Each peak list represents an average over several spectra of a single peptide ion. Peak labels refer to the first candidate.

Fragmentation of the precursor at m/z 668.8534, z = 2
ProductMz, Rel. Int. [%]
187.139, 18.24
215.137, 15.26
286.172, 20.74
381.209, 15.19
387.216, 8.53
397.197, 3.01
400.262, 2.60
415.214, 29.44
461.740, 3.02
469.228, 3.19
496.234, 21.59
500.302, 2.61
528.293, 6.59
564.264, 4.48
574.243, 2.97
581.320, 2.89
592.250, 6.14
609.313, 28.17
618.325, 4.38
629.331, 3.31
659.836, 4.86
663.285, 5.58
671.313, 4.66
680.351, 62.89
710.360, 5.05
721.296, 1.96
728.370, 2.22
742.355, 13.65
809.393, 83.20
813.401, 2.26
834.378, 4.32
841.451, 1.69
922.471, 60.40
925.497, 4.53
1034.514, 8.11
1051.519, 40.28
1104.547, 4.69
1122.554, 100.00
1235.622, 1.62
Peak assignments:
381.209  y3 +YAK
496.234  y4 +D
609.313  y5 +L
680.351  y6 +A
809.393  y7 +E
922.471  y8 +L
461.740  y8++
1051.519  y9 +E
1122.554  y10 +A
1235.622  y11 +L
618.325  y11++
215.137  b2 +TL
286.172  b3 +A
415.214  b4 +E
528.293  b5 +L
728.370  b7 +EA
841.451  b8 +L
1104.547  y10-H2O
397.197  b4-H2O
710.360  b7-H2O
187.139  a2
387.216  a4
500.302  a5
659.836  parent-H2O++
Proposed sequence: TLAELEALDYAK 0.99
Modifications: none; Molecular formula: C60H97N13O21; Monoisotopic mass: 1335.6922 Da; Intensity explained: 89%; Backbone bonds with an ion: 9 of 11

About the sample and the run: The biological material was derived from Zea mays. Precursor fragmentation: CID.